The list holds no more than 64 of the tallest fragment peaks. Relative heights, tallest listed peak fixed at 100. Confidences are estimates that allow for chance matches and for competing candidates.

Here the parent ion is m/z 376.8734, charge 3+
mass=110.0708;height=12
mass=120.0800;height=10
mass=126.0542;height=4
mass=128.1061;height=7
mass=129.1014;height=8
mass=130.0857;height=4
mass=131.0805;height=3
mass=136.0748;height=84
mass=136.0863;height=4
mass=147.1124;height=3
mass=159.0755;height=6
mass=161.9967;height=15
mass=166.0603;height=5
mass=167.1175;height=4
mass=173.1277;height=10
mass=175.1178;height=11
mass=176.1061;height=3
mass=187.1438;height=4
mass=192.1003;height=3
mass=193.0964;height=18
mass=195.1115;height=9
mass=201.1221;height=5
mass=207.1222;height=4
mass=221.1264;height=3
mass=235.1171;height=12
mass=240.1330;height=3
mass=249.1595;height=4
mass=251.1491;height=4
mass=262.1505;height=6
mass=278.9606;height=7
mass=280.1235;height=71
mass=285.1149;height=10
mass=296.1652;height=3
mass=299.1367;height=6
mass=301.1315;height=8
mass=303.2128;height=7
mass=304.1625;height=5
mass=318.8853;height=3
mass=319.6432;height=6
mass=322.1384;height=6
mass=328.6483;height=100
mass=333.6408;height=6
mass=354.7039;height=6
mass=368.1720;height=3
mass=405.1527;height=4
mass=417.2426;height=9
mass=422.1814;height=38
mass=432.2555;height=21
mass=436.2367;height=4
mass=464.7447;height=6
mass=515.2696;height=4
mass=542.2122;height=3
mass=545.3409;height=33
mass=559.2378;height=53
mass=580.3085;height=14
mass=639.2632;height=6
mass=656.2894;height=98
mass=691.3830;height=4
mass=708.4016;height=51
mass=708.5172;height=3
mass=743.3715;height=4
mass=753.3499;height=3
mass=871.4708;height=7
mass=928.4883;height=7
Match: VTGYYIERK
Conf.: 99%
Mods: none
Chemical formula: C52H81N13O15
Monoisotopic mass: 1127.5975 Da
Matched intensity: 31%
Bonds covered: 8 of 8
Observed mass: 1127.598 Da
Order not shown by the fragments: none
Peaks accounted for: 129.1014 -> y1-H2O | 130.0857 -> y1-NH3 | 136.0748 -> Y immonium | 147.1124 -> y1 | 173.1277 -> a2 | 201.1221 -> b2 | 240.1330 -> b3-H2O | 303.2128 -> y2 | 322.1384 -> int(TGY) | 354.7039 -> y5++ | 432.2555 -> y3 | 436.2367 -> y6++ | 464.7447 -> y7++ | 515.2696 -> y8++ | 545.3409 -> y4 | 691.3830 -> y5-NH3 | 708.4016 -> y5 | 871.4708 -> y6 | 928.4883 -> y7

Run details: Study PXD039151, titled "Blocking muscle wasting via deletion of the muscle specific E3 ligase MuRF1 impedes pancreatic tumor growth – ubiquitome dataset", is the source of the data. organism=Mus musculus. Experimental condition: material: tibialis anterior muscle (pooled); extract: diGly (K-ε-GG) ubiquitin remnant peptide enrichment. Protease used: trypsin. Spectra were acquired by HCD fragmentation; the instrument was Orbitrap Fusion Lumos.